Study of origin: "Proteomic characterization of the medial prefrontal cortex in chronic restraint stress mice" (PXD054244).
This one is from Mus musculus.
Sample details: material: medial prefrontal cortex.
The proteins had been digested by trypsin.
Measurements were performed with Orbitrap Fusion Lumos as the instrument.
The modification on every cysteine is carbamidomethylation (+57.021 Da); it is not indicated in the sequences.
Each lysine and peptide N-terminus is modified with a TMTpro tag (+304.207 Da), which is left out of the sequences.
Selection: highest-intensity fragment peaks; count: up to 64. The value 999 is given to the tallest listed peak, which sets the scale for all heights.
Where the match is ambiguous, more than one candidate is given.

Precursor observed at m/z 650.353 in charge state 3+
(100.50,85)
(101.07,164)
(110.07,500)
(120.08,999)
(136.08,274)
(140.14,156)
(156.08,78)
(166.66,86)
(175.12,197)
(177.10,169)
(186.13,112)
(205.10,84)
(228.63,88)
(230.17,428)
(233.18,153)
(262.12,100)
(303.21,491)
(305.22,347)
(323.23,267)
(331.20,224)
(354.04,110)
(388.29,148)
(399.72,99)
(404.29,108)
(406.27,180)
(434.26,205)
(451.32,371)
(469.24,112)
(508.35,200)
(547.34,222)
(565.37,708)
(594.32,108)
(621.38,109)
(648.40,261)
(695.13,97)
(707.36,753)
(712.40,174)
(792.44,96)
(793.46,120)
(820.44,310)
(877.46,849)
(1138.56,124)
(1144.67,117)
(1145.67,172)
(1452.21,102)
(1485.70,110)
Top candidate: TDEGLGFNVM[Oxidation]GGK (secure)
Chemical formula: C72[13C]14H139N17[15N]4O27S
Calculated monoisotopic mass: 1948.0221 Da
Bond coverage: 9 of 12
From protein: Protein lin-7 homolog A (Lin7a, Q8JZS0)
Taxon: Mus musculus
Residues the ladder does not order: D2-G4, F7-N8
Ions assigned:
120.08,imm. F
877.46,b6
707.36,b4
565.37,y3
451.32,y1
305.22,tag ion
820.44,b5
648.40,y4-CH4SO
508.35,y2
406.27,b1
712.40,y4
177.10,GF-CO internal
1138.56,b8
262.12,FN internal
205.10,GF internal